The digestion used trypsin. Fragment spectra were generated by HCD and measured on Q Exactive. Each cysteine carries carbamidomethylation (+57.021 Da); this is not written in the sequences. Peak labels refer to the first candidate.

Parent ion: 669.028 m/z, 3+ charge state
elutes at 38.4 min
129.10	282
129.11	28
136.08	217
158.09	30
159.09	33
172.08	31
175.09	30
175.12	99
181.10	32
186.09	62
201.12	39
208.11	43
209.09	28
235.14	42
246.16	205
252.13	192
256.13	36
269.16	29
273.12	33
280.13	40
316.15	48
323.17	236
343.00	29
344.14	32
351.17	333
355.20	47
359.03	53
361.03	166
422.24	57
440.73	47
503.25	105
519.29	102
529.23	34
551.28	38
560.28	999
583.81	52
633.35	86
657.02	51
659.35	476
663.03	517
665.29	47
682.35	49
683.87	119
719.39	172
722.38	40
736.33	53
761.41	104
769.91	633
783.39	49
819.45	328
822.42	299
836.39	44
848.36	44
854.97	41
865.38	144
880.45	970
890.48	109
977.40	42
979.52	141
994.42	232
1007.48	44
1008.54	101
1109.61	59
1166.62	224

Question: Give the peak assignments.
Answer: 175.12 y1 | 519.29 y5 | 682.35 y6 | 783.39 y7 | 880.45 y8 | 440.73 y8(2+) | 1109.61 y10 | 1166.62 y11 | 583.81 y11(2+) | 633.35 y12(2+) | 683.87 y13(2+) | 719.39 y14(2+) | 769.91 y15(2+) | 819.45 y16(2+) | 854.97 y17(2+) | 890.48 y18(2+) | 158.09 y1-17 | 761.41 y15-17(2+) | 208.11 b2-18 | 209.09 b2-17 | 280.13 b3-17 | 351.17 b4-17 | 551.28 b6-17 | 722.38 b8-18 | 979.52 b11-18 | 269.16 a3 | 663.03 prec-18(3+) | 201.12 int. VT | 136.08 immonium Y

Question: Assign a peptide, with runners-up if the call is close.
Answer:
1. QPAAVTATVGTKPTYGTVSR: 0.99

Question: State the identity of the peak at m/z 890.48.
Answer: m/z 890.48 is identified as y18(2+), representing the last 18 residues (AAVTATVGTKPTYGTVSR), charge 2+.

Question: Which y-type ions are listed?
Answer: y1, y5, y6, y7, y8, y10, y11, y12, y13, y14, y15, y16, y17 and y18.

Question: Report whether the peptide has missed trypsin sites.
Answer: It has none.